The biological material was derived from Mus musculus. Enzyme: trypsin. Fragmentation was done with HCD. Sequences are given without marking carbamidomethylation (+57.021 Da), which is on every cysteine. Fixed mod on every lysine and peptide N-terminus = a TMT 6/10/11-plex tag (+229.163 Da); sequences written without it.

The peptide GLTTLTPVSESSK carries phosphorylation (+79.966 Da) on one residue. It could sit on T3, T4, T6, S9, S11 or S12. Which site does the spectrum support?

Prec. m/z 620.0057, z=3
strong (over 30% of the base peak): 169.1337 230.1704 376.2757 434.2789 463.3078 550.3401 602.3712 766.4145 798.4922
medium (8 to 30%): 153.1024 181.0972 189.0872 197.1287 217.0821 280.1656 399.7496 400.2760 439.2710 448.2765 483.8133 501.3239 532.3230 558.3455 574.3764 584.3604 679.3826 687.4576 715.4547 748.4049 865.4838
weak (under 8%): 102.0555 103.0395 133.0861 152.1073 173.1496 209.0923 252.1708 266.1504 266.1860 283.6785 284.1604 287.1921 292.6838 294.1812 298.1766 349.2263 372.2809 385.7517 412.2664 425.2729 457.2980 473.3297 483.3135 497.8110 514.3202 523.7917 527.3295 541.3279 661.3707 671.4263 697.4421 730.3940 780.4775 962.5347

The residue carrying it is T6: GLTTLT(+79.97)PVSESSK. The ion evidence from b4 at 602.3712 and b5 at 715.4547 matches a modified T6 and not a modification on T4. ion(s): b3 at 501.3239, b4 at 602.3712 and b5 at 715.4547 | fits: T6 | does not fit: T3. The ion evidence from y5 at 766.4145, y6 at 865.4838 and y7 at 962.5347 matches a modified T6 and not a modification on S9.

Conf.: 0.99
Marked peaks: Imm-E 102.06, int(PV-CO) 169.13, int(SE-CO) 189.09, int(PV) 197.13, int(SE) 217.08, intact tag 230.17, int(PVS-H2O) 266.15, int(PVS) 284.16, b1 287.19, a2 372.28, y1 376.28, b2 400.28, y2 463.31, a3 473.33, b3-H2O 483.31, b3 501.32, y3 550.34, a4 574.38, b4-H2O 584.36, b4 602.37, y4-H2O 661.37, y4 679.38, a5 687.46, b5-H2O 697.44, b5 715.45, y5-H2O 748.40, y5 766.41, b6-H3PO4 798.49, y6 865.48, y7 962.53